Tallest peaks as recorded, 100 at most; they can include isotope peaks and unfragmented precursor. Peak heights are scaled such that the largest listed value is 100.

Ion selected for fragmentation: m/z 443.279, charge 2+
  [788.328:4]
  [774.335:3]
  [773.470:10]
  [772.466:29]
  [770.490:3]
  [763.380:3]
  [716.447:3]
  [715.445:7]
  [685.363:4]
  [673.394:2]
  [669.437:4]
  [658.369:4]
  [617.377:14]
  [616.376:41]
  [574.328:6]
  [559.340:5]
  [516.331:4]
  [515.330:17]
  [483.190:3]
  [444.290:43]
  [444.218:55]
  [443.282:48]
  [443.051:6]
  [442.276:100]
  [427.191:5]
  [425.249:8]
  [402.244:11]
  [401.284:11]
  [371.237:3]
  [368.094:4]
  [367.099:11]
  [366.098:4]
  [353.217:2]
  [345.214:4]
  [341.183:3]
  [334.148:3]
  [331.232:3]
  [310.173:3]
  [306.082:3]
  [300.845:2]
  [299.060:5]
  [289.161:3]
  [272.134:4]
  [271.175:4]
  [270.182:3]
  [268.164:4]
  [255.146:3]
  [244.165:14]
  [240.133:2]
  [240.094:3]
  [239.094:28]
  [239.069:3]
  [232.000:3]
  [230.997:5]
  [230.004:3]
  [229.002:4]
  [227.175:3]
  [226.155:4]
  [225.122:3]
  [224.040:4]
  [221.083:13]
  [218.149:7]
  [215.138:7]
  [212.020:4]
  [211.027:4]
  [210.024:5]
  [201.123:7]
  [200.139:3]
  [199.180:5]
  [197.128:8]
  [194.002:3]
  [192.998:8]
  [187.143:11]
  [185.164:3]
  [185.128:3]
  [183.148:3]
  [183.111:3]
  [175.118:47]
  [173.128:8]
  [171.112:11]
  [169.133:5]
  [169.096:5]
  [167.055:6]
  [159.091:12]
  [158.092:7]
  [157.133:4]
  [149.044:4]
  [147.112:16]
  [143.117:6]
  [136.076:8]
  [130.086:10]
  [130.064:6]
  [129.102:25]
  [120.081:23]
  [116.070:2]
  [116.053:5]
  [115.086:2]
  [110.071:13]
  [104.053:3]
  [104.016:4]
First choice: LGVTLLNR
Confidence: 0.95
Not ruled out: IGVTLLNR, 0.05
Formula: C39H72N12O11
Calculated monoisotopic mass: 884.5444 Da
Intensity explained: 29%
Neutral mass: 884.543 Da
Residues the ladder does not order: none
What each peak is for the first candidate:
* 143.117 = a2
* 158.092 = y1-NH3
* 171.112 = b2
* 175.118 = y1
* 270.182 = b3
* 272.134 = y2-NH3
* 289.161 = y2
* 353.217 = b4-H2O
* 402.244 = y3
* 443.282 = p^2
* 515.330 = y4
* 516.331 = y4+i
* 616.376 = y5
* 617.377 = y5+i
* 715.445 = y6
* 716.447 = y6+i
* 772.466 = y7
* 773.470 = y7+i

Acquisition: Protein cleavage by trypsin. The mass spectrometer used for acquisition was Q Exactive HF.